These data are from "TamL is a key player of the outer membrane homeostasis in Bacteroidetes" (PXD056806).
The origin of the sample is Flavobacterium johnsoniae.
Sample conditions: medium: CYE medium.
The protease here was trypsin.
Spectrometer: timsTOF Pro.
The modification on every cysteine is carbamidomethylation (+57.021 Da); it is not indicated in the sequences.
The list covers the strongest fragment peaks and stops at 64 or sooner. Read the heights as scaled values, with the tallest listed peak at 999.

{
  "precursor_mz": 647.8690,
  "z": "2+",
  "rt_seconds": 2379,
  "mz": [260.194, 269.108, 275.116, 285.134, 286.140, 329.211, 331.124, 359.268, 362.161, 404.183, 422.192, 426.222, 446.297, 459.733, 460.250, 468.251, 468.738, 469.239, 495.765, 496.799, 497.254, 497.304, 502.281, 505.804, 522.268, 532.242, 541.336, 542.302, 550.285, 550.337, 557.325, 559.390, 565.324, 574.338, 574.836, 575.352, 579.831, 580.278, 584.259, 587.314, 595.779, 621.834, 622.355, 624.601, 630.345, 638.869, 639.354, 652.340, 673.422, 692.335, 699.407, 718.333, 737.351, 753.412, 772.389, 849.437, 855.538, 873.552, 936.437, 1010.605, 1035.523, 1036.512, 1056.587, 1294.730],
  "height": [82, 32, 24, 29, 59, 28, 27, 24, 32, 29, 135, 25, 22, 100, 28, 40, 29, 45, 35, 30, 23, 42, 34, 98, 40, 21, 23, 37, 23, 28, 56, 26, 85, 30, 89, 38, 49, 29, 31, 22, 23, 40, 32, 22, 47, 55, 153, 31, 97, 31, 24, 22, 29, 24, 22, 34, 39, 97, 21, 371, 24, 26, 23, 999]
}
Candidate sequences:
1) FHHTVNLSVLK, probability 99%
Modified residues: none
Elemental formula: C60H95N17O15
Explained intensity: 66%
Matched peaks: 260.194 = y2; 285.134 = b2; 359.268 = y3; 404.183 = b3-H2O; 422.192 = b3; 446.297 = y4; 459.733 = b8-H2O(2+); 468.738 = b8(2+); 496.799 = y9-H2O(2+); 505.804 = y9(2+); 559.390 = y5; 565.324 = y10-H2O(2+); 574.338 = y10(2+); 638.869 = prec-H2O(2+); 639.354 = prec-NH3(2+); 673.422 = y6; 718.333 = b6-H2O; 849.437 = b7; 855.538 = y8-H2O; 873.552 = y8; 1010.605 = y9; 1035.523 = b9; 1294.730 = prec